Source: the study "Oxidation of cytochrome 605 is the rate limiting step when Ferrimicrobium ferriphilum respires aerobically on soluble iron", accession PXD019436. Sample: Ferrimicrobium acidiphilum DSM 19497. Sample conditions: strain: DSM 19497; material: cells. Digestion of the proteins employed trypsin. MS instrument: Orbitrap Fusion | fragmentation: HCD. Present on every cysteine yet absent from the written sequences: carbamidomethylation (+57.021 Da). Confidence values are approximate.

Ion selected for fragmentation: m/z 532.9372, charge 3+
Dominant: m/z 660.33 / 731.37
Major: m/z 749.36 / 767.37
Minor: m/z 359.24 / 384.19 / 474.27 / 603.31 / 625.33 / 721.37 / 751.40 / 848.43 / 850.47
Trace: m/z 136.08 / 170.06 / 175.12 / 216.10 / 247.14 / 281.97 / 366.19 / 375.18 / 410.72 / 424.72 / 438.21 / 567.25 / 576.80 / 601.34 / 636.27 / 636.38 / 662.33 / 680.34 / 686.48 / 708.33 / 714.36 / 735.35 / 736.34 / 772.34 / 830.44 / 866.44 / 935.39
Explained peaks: 175.12: y1; 359.24: y3; 366.19: y7^2+; 375.18: b8-H2O^2+; 384.19: b8^2+; 424.72: b9-H2O^2+; 438.21: b5; 474.27: y4; 567.25: b6; 603.31: y5; 660.33: y6; 662.33: b7-H2O; 680.34: b7; 731.37: y7; 749.36: b8-H2O; 767.37: b8; 830.44: y8; 848.43: b9-H2O; 866.44: b9
First choice: SGHGVELSVAGEDLAR [99%]
Modifications: none | Theoretical neutral mass: 1595.7903 Da | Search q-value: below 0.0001 | Protein match: HTH-type transcriptional activator CmpR (cmpR1, A0A0D8FX75) | Protein's organism: Ferrimicrobium acidiphilum | Neutral mass: 1595.790 Da | Stretches of unproven order: S1-V5, L14-A15